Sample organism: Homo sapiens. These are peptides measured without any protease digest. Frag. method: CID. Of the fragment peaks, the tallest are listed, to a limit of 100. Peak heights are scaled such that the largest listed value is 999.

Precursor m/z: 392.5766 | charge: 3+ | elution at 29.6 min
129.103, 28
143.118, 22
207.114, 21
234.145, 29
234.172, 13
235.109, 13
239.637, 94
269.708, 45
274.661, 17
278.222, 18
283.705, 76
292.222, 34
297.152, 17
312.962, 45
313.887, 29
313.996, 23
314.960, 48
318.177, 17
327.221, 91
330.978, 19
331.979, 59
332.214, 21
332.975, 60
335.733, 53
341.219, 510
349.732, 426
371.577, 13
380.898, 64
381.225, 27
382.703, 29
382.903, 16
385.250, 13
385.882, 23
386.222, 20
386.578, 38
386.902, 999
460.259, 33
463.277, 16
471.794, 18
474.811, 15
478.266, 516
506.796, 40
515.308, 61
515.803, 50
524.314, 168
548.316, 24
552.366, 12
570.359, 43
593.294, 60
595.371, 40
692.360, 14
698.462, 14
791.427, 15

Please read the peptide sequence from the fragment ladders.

For the precursor at m/z 392.5766 in charge state 3+, the neutral mass is 1174.708 Da.

y ladder (C-terminus first), start = water + proton (19.018):
y2 234.145: +215.127 = a gap, perhaps K + S
y4 478.266: +244.121 = a gap, perhaps F + P, or L/I + M
y5 593.294: +115.028 = D
y6 692.360: +99.066 = V
y7 791.427: +99.067 = V
Difference between MH+ and the last y ion: 384.29 = a gap, not read here

Sequence with mass gaps: {384.29}VVD{244.121}{215.127}.

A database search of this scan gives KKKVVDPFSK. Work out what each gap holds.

KKK accounts for the 384.29 gap (calc. 384.285).
PF accounts for the 244.121 gap (calc. 244.121).
SK accounts for the 215.127 gap (calc. 215.127).
Total: 1174.707 Da calculated, 1174.708 Da from the precursor.

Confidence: high
Annotated peaks:
p-NH3+++	386.90
y4	478.27
b6-NH3++	341.22
b6++	349.73
y9++	524.31
y4++	239.64
b5-NH3++	283.71
b9++	515.31
y5	593.29
y9-NH3++	515.80
b9-NH3++	506.80
p-H2O+++	386.58
b5++	292.22
y8++	460.26
y2	234.15
b2++	129.10
internal FS-CO	207.11
b8++	471.79
y5++	297.15
b8-NH3++	463.28
y7	791.43
y6	692.36
b6	698.46
internal FS	235.11
b4-NH3++	234.17